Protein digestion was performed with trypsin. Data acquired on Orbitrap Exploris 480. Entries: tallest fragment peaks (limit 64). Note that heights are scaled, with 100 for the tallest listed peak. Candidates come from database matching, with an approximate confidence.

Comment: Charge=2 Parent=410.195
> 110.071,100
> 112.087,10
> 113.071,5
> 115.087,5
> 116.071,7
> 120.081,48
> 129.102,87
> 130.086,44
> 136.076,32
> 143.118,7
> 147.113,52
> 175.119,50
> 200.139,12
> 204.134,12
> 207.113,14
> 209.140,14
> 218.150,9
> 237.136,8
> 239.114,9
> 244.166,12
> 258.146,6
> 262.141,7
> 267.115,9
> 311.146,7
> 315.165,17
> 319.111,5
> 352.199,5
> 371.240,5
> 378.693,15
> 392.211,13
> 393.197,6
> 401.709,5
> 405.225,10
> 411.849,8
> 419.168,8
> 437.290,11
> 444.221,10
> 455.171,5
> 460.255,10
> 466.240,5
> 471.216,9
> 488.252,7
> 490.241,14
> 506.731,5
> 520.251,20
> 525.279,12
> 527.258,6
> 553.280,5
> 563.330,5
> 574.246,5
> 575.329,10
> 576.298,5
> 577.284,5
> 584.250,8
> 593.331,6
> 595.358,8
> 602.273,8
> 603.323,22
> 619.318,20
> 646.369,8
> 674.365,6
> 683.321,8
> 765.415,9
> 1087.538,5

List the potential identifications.
HEMGFAK (95%)

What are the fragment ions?
110.071 = imm H, 120.081 = imm F, 129.102 = y1-H2O, 130.086 = y1-NH3, 147.113 = y1, 200.139 = y2-H2O, 218.150 = y2, 239.114 = a2, 455.171 = b4, 553.280 = y5

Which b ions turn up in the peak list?
b4.

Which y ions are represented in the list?
y1, y2 and y5.

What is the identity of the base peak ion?
m/z 110.071 is imm H: the immonium ion of histidine.

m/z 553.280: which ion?
The signal at m/z 553.280 corresponds to y5, namely the last 5 residues (MGFAK), charge 1+.